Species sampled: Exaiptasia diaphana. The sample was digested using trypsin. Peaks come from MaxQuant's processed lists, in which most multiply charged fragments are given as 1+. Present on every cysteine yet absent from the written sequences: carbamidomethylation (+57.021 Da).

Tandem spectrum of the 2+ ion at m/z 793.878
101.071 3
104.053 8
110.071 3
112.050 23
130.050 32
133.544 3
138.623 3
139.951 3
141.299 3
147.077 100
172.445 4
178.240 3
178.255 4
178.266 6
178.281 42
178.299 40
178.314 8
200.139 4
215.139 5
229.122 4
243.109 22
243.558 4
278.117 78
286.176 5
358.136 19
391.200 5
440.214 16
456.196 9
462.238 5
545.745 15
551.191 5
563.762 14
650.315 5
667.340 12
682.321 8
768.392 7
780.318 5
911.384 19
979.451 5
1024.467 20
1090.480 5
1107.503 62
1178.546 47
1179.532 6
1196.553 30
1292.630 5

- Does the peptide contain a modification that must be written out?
  No, there is none to report.

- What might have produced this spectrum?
  NQDPLNDNITALMQ
Conf.: 0.99

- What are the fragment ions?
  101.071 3 Imm-Q
104.053 8 Imm-M
110.071 3 unassigned
112.050 23 unassigned
130.050 32 y1-NH3+
133.544 3 unassigned
138.623 3 unassigned
139.951 3 unassigned
141.299 3 unassigned
147.077 100 y1+
172.445 4 unassigned
178.240 3 unassigned
178.255 4 unassigned
178.266 6 unassigned
178.281 42 unassigned
178.299 40 unassigned
178.314 8 unassigned
200.139 4 unassigned
215.139 5 int IT
229.122 4 unassigned
243.109 22 b2+
243.558 4 unassigned
278.117 78 y2+
286.176 5 int ITA
358.136 19 b3+
391.200 5 y3+
440.214 16 int DPLN
456.196 9 unassigned
462.238 5 y4+
545.745 15 unassigned
551.191 5 unassigned
563.762 14 unassigned
650.315 5 unassigned
667.340 12 int PLNDNI
682.321 8 b6+
768.392 7 unassigned
780.318 5 b7-NH3+
911.384 19 b8+
979.451 5 unassigned
1024.467 20 b9+
1090.480 5 unassigned
1107.503 62 b10-H2O+
1178.546 47 b11-H2O+
1179.532 6 b11-NH3+
1196.553 30 b11+
1292.630 5 unassigned

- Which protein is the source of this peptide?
  Uncharacterized protein (A0A913XA20), residues 595 to 608.